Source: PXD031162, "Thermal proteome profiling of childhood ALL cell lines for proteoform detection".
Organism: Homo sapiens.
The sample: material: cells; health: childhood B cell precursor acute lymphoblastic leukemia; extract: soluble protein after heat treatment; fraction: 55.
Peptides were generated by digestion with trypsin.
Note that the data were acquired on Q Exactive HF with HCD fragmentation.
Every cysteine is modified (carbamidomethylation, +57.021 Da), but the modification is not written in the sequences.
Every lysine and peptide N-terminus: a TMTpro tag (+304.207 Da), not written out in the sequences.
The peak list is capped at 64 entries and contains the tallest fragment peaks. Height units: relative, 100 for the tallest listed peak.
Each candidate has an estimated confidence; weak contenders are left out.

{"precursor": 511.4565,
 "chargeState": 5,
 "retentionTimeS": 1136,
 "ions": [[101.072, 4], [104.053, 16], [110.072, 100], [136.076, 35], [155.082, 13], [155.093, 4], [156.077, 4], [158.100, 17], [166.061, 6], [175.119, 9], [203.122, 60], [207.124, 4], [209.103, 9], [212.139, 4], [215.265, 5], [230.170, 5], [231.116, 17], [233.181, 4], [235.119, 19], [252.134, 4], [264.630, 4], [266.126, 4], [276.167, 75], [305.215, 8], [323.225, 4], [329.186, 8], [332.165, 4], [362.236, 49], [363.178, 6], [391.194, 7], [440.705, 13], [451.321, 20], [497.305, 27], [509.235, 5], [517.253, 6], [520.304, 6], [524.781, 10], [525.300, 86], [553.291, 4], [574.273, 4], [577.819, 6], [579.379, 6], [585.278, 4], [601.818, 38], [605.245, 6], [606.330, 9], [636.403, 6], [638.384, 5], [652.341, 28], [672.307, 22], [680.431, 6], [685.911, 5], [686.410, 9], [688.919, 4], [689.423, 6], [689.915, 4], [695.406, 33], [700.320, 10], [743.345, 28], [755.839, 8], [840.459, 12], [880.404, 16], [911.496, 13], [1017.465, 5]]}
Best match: GYLGPPHQGPPMHHASGHDTR
Certainty: almost certain, 99%
Mods: only the fixed ones
Chemical formula: C105[13C]7H166N34[15N]2O31S
Cleavages seen: 15 of 20
From protein: Cleavage stimulation factor subunit 2 tau variant (CSTF2T, Q9H0L4)
Precursor neutral mass: 2552.246 Da
Labelled peaks:
mz,ion
110.07,H immonium
525.30,b2
276.17,y2
362.24,b1
136.08,Y immonium
695.41,b4
743.35,y7
497.31,a2
672.31,y6
235.12,int(PH)
880.40,y8
104.05,M immonium
440.71,y8^2+
155.08,int(GP)
700.32,y13^2+
606.33,b9^2+
209.10,int(HA)
175.12,y1
755.84,y14-NH3^2+
305.22,tag ion
391.19,y3
517.25,int(PPHQG)
363.18,int(PHQ)
577.82,b8^2+
638.38,b3
509.24,y9^2+
1017.47,y9
207.12,int(PH-CO)
264.63,y4^2+
101.07,Q immonium
266.13,int(HQ)
585.28,y5
252.13,int(GPP)